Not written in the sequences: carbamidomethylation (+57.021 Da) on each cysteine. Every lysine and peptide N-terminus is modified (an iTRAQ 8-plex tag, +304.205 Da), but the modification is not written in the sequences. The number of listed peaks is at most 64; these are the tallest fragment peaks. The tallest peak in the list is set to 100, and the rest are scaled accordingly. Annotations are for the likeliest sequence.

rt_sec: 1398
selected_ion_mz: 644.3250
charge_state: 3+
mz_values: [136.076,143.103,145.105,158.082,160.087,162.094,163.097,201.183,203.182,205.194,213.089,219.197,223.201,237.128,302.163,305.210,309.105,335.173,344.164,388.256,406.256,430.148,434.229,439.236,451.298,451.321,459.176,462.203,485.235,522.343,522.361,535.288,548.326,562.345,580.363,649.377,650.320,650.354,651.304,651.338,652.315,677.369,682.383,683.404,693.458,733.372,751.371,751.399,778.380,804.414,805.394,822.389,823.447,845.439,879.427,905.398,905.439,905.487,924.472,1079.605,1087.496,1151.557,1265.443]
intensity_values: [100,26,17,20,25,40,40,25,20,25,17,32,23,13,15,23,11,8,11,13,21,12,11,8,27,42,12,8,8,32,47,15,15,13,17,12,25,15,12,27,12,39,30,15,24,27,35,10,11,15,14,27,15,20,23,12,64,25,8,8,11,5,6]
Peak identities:
451.32 → y1
522.36 → y2
682.38 → y3
845.44 → y4
406.26 → b1
535.29 → b2
650.32 → b3
751.37 → b4
733.37 → b4-H2O
804.41 → b5-H2O
905.44 → b6-H2O
136.08 → imm. Y
305.21 → cleaved tag
Possible peptides:
1. TEDTATYYCAK (0.99)
PTMs: only the fixed ones
Molecular formula: C70[13C]14H131N19[15N]2O28S
Precursor mass error: -3.7 ppm
Backbone bonds with an ion: 8 of 10

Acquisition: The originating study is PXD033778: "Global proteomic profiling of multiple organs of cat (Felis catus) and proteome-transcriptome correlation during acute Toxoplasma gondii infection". Sampled organism(s): Felis catus. Recorded for this sample: time: 7 days post-infection. enzyme=trypsin. Acquisition instrument: TripleTOF 5600.